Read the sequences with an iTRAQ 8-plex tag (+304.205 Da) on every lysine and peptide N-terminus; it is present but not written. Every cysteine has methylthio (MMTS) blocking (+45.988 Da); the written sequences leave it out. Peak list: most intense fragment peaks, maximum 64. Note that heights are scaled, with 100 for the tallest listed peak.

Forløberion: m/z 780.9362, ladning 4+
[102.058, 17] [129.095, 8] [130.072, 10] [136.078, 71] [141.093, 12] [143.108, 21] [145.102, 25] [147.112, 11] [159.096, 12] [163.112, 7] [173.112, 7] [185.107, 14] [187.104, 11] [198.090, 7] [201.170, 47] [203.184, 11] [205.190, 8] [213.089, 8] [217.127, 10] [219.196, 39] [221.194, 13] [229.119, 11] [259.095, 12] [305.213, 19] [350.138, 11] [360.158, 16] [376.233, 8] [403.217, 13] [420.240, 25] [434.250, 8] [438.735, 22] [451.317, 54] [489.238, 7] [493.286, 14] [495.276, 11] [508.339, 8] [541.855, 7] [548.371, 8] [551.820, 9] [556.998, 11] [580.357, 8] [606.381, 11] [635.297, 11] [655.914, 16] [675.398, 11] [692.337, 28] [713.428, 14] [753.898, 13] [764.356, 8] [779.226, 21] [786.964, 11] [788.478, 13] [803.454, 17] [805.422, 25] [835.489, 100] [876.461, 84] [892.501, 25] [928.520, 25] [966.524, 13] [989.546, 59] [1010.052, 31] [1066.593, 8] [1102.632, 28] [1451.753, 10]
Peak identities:
m/z 229.119: VE internal
m/z 305.213: whole tag
m/z 434.250: b1
m/z 451.317: y1
m/z 541.855: y4 2+
m/z 606.381: y5 2+
m/z 655.914: y6 2+
m/z 692.337: b3
m/z 713.428: y7 2+
m/z 786.964: y8 2+
m/z 805.422: b4
m/z 835.489: y9 2+
m/z 876.461: b5
m/z 928.520: y11 2+
m/z 989.546: b6
m/z 1010.052: y12 2+
m/z 1066.593: y13 2+
m/z 1102.632: b7
m/z 1451.753: b10
Suggested sequence: EEELALLYADPFDVEAQKK
Posterior probability: 0.99
Theoretical neutral mass: 3119.7159 Da; Intensity explained: 45%; Bond coverage: 14 of 18; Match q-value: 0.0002; Measured neutral mass: 3119.716 Da; Residues whose order the peaks leave open: A9-D10, A16-K18

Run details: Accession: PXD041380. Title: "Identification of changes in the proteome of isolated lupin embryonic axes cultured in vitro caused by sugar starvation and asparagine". The study covers Lupinus albus and Lupinus mutabilis. Conditions of this sample: material: embryonic axes; time: 96 h in vitro culture; medium: Heller medium. enzyme=trypsin. Instrument used: Q Exactive.